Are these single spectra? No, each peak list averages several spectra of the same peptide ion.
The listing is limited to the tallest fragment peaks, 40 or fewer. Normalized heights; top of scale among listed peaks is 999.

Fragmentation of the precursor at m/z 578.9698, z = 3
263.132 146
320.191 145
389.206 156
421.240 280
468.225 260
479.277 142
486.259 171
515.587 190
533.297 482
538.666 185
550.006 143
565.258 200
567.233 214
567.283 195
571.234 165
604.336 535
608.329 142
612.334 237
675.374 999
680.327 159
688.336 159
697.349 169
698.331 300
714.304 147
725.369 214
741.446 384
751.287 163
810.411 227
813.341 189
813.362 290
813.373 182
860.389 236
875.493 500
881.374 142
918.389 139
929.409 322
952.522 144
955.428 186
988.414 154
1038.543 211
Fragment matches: 533.297 = y4, 604.336 = y5 +A, 675.374 = y6 +A, 875.493 = y8 +SI, 1038.543 = y9 +Y, 860.389 = b7, 421.240 = b4-H2O, 929.409 = b8-H2O
Putative peptide: EPLVEEYSIAASLWK (90%)
Modifications: none
Calculated monoisotopic mass: 1733.8876 Da
Bond coverage: 5 of 14

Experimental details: In terms of species, the sample is from Zea mays. Tandem mass spectra were obtained by CID.